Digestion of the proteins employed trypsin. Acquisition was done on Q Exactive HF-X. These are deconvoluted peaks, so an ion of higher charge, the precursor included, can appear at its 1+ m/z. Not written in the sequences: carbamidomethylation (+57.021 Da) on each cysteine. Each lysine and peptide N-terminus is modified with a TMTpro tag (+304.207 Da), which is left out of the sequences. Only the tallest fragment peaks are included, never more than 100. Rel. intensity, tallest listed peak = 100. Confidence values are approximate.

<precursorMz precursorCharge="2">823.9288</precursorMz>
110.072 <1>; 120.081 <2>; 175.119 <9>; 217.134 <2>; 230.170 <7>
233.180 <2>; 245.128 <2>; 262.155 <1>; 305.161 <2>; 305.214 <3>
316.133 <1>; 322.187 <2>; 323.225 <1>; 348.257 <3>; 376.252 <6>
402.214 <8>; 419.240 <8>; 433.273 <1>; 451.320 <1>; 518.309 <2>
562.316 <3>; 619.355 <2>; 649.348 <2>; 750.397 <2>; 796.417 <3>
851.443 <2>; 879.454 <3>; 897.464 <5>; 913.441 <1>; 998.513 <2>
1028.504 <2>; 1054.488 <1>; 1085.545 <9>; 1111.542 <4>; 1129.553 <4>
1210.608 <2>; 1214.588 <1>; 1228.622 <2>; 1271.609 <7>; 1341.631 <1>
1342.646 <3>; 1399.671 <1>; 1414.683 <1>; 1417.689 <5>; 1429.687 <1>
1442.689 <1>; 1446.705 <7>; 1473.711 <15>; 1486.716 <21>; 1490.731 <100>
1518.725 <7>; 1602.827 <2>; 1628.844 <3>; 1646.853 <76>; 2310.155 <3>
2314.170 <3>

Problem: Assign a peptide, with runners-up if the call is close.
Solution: AGESFTMTVPFR - firm

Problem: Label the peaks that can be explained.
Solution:
120.081	imm(F)
175.119	y1
305.161	y2-NH3
305.214	cleaved tag
322.187	y2
348.257	a1
376.252	b1
402.214	y3-NH3
419.240	y3
433.273	b2
518.309	y4
562.316	b3
619.355	y5
649.348	b4
750.397	y6
796.417	b5
851.443	y7
879.454	b6-H2O
897.464	b6
998.513	y8
1028.504	b7
1085.545	y9
1111.542	b8-H2O
1129.553	b8
1210.608	b9-H2O
1214.588	y10
1228.622	b9
1271.609	y11
1646.853	precursor

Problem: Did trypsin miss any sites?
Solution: Zero.

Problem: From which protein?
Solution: Titin (TTN, A0A9F5I8Y1), residues 25492 to 25503.